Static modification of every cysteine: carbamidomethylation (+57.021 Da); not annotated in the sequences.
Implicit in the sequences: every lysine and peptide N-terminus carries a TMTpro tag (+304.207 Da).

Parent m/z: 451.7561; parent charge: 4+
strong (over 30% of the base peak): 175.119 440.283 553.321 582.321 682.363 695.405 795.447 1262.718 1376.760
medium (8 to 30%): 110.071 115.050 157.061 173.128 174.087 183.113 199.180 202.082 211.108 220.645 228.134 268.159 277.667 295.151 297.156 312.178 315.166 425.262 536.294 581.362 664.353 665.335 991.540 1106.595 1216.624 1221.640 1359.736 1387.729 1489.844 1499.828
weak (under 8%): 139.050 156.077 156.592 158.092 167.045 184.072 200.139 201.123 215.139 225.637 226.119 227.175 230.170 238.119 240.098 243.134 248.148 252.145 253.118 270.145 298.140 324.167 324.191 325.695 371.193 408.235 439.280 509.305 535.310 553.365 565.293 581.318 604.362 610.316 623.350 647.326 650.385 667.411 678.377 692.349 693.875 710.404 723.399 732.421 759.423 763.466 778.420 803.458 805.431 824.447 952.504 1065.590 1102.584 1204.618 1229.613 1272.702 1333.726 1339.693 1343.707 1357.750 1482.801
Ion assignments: 682.363 y5, 553.321 y4, 795.447 y6, 175.119 y1, 312.178 y2, 425.262 y3, 536.294 y4-17, 664.353 y5-18, 110.071 H immonium, 295.151 y2-17, 665.335 y5-17, 535.310 y4-18, 156.592 y2(2+), 408.235 y3-17, 778.420 y6-17, 158.092 y1-17, 371.193 internal LEQ
Candidate: NSLINYLEQIHR
Match confidence: 99%
Formula: C74[13C]7H131N21[15N]2O23; Calculated mass: 1802.9964 Da; Mass error: -0.6 ppm; Share of listed intensity explained: 33%; Bonds covered: 6 of 11; Protein match: Carboxypeptidase E (Cpe, P15087); Organism: Rattus norvegicus; Measured neutral mass: 1802.995 Da

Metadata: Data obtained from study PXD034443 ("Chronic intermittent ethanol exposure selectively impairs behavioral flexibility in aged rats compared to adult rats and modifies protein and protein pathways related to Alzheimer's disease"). organism=Rattus norvegicus. Conditions of this sample: material: hippocampus; time: young adult (8 weeks old at start); tmt mix: ethanol gavage and water gavage rats; fraction: 13. Cleavage enzyme: trypsin. The instrument was Q Exactive HF.